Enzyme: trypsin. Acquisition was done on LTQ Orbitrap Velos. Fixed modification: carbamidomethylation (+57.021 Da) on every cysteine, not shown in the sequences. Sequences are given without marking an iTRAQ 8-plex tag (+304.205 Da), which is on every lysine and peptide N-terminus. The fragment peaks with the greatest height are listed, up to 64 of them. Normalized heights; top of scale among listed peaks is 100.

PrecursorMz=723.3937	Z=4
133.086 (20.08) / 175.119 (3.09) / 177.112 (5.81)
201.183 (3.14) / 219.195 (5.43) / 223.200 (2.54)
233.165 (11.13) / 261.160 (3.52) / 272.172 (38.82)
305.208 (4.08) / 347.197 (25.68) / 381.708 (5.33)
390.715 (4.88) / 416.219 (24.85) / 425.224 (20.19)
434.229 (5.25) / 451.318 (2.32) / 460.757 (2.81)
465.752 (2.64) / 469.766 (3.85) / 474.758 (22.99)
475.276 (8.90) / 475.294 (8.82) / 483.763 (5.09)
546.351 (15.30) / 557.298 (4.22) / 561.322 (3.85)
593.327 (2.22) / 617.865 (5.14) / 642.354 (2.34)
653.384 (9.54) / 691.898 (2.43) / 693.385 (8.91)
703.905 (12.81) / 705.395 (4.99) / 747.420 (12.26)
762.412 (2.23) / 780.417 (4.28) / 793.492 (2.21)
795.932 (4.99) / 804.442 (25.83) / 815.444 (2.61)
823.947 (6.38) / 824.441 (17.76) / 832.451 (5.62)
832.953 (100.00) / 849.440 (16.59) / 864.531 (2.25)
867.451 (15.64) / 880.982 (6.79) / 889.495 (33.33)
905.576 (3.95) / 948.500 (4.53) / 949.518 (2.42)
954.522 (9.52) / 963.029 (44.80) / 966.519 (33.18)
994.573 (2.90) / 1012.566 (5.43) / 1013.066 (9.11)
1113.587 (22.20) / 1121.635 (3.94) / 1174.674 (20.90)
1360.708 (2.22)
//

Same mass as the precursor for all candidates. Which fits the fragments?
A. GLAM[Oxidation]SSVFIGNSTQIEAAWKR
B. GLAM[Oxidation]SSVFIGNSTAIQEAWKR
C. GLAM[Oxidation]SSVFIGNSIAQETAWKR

Answer: B
Matches (b and y ions) = 19 for A, 22 for B and 18 for C.

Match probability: 99%
Matched peaks: y1 175.119, internal FI-CO 233.165, internal FI 261.160, b3 546.351, y6²⁺ 561.322, y13³⁺ 593.327, y7²⁺ 617.865, y14³⁺ 642.354, y8²⁺ 653.384, b4 693.385, y9²⁺ 703.905, y10²⁺ 747.420, b5-H2O 762.412, b5 780.417, y3 793.492, y11-NH3²⁺ 795.932, y11²⁺ 804.442, y12-H2O²⁺ 823.947, y12-NH3²⁺ 824.441, y12²⁺ 832.953, b6-H2O 849.440, y4 864.531, b6 867.451, y13-NH3²⁺ 880.982, y13²⁺ 889.495, b7-H2O 948.500, y14-NH3²⁺ 954.522, y14²⁺ 963.029, b7 966.519, y15²⁺ 1012.566, y15²⁺ 13C 1013.066, b8 1113.587, y6 1121.635